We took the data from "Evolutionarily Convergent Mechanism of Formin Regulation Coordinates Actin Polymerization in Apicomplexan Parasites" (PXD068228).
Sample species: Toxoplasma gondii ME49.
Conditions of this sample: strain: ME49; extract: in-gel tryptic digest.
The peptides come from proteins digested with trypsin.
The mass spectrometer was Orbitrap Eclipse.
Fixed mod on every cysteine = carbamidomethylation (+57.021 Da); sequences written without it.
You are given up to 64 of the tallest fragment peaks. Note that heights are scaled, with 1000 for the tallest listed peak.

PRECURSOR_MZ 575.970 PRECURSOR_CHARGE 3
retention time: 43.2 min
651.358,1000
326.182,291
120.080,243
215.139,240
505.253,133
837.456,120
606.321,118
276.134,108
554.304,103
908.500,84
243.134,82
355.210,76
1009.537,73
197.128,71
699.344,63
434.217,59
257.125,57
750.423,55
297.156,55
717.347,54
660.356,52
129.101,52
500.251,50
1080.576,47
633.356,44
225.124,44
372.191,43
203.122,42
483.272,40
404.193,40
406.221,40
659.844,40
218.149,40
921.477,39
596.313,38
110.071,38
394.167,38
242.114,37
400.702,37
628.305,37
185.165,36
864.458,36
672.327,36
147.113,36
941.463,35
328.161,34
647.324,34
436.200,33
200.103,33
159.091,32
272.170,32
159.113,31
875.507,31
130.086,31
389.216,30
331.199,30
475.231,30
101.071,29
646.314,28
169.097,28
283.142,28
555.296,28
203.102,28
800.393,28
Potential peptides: {"ELFQQATASVPAQHAK": 0.99}
Modified residues: none; Molecular formula: C76H120N22O24; Monoisotopic mass: 1724.8846 Da; Intensity explained: 81%; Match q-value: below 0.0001; Protein: XPA binding protein 2 family protein (TGME49_305240, A0A125YX83); Position in protein: 622-637; Organism: Toxoplasma gondii; Measured neutral mass: 1724.888 Da
Identified fragments:
- 147.113: y(1)
- 218.149: y(2)
- 355.210: y(3)
- 483.272: y(4)
- 554.304: y(5)
- 651.358: y(6)
- 326.182: y(6) 2+
- 750.423: y(7)
- 837.456: y(8)
- 908.500: y(9)
- 1009.537: y(10)
- 1080.576: y(11)
- 243.134: b(2)
- 646.314: b(5)
- 717.347: b(6)
- 129.101: y(1)-H2O
- 130.086: y(1)-NH3
- 596.313: y(12)-NH3 2+
- 659.844: y(13)-H2O 2+
- 225.124: b(2)-H2O
- 372.191: b(3)-H2O
- 500.251: b(4)-H2O
- 628.305: b(5)-H2O
- 699.344: b(6)-H2O
- 800.393: b(7)-H2O
- 215.139: a(2)
- 169.097: internal PA
- 197.128: internal VP
- 200.103: internal QA
- 257.125: internal QQ
- 276.134: internal FQ
- 297.156: internal PAQ
- 328.161: internal QQA
- 389.216: internal LFQ
- 404.193: internal FQQ
- 434.217: internal PAQH
- 475.231: internal FQQA
- 505.253: internal PAQHA
- 101.071: Imm-Q
- 110.071: Imm-H
- 120.080: Imm-F